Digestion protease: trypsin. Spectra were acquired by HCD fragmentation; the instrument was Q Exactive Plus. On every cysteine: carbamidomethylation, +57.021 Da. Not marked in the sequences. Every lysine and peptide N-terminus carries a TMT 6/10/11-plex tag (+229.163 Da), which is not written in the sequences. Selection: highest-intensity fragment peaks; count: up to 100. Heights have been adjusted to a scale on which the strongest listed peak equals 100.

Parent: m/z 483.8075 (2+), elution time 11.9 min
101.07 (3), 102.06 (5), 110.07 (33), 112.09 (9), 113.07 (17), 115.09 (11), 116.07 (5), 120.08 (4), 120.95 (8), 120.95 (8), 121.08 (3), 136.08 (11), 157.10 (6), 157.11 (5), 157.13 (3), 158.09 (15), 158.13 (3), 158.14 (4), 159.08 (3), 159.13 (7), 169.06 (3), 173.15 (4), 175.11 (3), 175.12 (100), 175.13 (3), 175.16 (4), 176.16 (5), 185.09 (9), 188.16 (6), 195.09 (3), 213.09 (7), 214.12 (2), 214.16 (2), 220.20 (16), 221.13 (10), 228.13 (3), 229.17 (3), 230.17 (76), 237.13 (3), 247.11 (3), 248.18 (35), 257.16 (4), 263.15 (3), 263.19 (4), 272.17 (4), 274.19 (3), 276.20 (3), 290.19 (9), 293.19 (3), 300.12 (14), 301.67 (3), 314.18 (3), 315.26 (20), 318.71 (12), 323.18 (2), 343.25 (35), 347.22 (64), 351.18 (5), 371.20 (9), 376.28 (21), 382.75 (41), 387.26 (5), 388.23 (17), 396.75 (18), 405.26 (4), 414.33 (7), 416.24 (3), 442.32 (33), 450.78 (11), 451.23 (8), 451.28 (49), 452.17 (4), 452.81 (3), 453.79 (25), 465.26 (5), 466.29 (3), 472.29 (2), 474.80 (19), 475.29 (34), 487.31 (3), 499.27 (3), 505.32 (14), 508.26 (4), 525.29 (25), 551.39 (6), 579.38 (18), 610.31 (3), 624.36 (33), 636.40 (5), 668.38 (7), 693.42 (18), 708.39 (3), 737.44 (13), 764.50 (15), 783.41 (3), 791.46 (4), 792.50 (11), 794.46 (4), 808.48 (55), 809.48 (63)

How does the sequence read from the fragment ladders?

Precursor (2+) at m/z 483.8075: neutral mass 965.600 Da.

Series: y; read from: C-terminus; start: water plus a proton (19.018):
y1 175.12: +156.10 = R
y2 274.19: +99.07 = V
y ion 388.23: +114.04 = perhaps N, or G + G
y ion 525.29: +137.06 = H
y ion 624.36: +99.07 = V
What remains between the final y ion and the whole peptide (MH+)? 342.25 = L/I with the terminal +229.16

We read the b series from the N-terminus, starting from a proton (1.007):
b1 343.25: +342.24 = L/I with the terminal +229.16
b2 442.32: +99.07 = V
b3 579.38: +137.06 = H
b4 636.40: +57.02 = G
b5 693.42: +57.02 = G
b6 792.50: +99.08 = V
MH+ less water exceeds the last b ion by 156.10, corresponding to R

So the match is LVHGGVR, and its mass works out to 965.597 Da. The mass differences alone cannot distinguish L from I.

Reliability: 99%
What each peak is:
| m/z | ion |
|---|---|
| 110.07 | immonium H |
| 112.09 | immonium R-NH3 |
| 157.10 | int GV |
| 157.11 | y1-H2O |
| 158.09 | y1-NH3 |
| 175.12 | y1 |
| 195.09 | int HG |
| 214.12 | int GGV |
| 230.17 | tag ion |
| 237.13 | int VH |
| 257.16 | y2-NH3 |
| 263.15 | y5++ |
| 274.19 | y2 |
| 314.18 | y3-NH3 |
| 315.26 | a1 |
| 318.71 | b4++ |
| 343.25 | b1 |
| 347.22 | b5++ |
| 351.18 | int VHGG |
| 371.20 | y4-NH3 |
| 388.23 | y4 |
| 396.75 | b6++ |
| 414.33 | a2 |
| 442.32 | b2 |
| 474.80 | p-H2O++ |
| 475.29 | p-NH3++ |
| 508.26 | y5-NH3 |
| 525.29 | y5 |
| 551.39 | a3 |
| 579.38 | b3 |
| 624.36 | y6 |
| 636.40 | b4 |
| 693.42 | b5 |
| 764.50 | a6 |
| 792.50 | b6 |